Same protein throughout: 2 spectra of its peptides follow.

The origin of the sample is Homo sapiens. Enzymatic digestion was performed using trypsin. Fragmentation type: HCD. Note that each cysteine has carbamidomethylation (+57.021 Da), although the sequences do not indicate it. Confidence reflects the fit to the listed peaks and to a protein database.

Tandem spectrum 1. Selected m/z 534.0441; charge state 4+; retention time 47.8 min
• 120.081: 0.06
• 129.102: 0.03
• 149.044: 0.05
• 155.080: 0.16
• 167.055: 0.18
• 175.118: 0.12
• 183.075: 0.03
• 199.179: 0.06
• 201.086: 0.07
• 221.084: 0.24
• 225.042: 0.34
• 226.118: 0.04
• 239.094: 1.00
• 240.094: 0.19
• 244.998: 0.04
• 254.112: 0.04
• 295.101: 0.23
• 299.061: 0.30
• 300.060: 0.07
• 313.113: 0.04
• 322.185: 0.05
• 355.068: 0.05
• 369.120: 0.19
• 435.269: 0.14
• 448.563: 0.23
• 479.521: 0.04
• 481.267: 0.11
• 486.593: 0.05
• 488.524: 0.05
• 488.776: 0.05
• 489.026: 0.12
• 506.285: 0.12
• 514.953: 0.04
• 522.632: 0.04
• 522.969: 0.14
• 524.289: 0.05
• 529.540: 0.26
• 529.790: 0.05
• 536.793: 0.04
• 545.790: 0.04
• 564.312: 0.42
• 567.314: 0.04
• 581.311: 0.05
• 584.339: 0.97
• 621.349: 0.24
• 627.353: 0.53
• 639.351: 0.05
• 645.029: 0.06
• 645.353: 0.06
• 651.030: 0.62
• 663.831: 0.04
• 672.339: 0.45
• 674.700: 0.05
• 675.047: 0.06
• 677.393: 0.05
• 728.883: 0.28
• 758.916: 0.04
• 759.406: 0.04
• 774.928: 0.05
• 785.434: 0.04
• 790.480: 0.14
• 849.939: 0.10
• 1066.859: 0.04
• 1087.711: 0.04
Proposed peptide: (pyro)-QAAEGKPRPRPGDLIEIFR
Probability: 99%
Explained peaks:
  120.08 imm(F)
  155.08 a2
  175.12 y1
  183.08 b2
  201.09 internal AE
  226.12 a3
  254.11 b3
  322.19 y2
  435.27 y3
  448.56 b13^3
  488.52 y17^4
  488.78 y17^4 M+1
  489.03 y17^4 M+2
  506.29 y18^4
  522.63 y13^3
  529.54 precursor-H2O^4
  529.79 precursor-NH3^4
  564.31 y4
  584.34 y15^3
  627.35 y16^3
  651.03 y17^3
  663.83 b13-NH3^2
  672.34 b13^2
  677.39 y5
  728.88 b14^2
  774.93 y13-NH3^2
  790.48 y6
  849.94 b16^2

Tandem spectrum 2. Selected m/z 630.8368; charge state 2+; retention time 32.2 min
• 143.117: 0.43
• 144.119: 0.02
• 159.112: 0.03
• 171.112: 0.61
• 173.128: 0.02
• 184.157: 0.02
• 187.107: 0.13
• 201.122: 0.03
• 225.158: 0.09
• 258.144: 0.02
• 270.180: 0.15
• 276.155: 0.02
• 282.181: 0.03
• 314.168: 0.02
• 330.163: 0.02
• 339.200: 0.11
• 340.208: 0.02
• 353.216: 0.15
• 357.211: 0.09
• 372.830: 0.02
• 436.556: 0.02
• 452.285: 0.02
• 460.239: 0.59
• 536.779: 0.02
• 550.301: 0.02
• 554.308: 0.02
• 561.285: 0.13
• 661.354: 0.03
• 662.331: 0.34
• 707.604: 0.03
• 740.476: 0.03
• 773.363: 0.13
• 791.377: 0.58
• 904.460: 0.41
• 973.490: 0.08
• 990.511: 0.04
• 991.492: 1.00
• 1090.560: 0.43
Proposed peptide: AVVSLETTPSQ(deam)K
Probability: 99%
Explained peaks:
  143.12 a2
  144.12 a2 M+1
  159.11 internal VS-CO
  171.11 b2
  173.13 internal SL-CO
  187.11 internal VS
  201.12 internal SL
  258.14 y2-H2O
  270.18 b3
  276.16 y2
  330.16 internal SLE
  339.20 b4-H2O
  357.21 b4
  452.29 b5-H2O
  460.24 y4
  536.78 y10-H2O^2
  561.29 y5
  662.33 y6
  773.36 y7-H2O
  791.38 y7
  904.46 y8
  991.49 y9
  1090.56 y10

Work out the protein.
Phospholipase A and acyltransferase 5 (PLAAT5, Q96KN8).

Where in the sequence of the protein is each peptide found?
AVVSLETTPSQK (93-104), QAAEGKPRPRPGDLIEIFR (122-140).

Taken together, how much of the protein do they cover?
That is 31 of 279 residues, so 11%.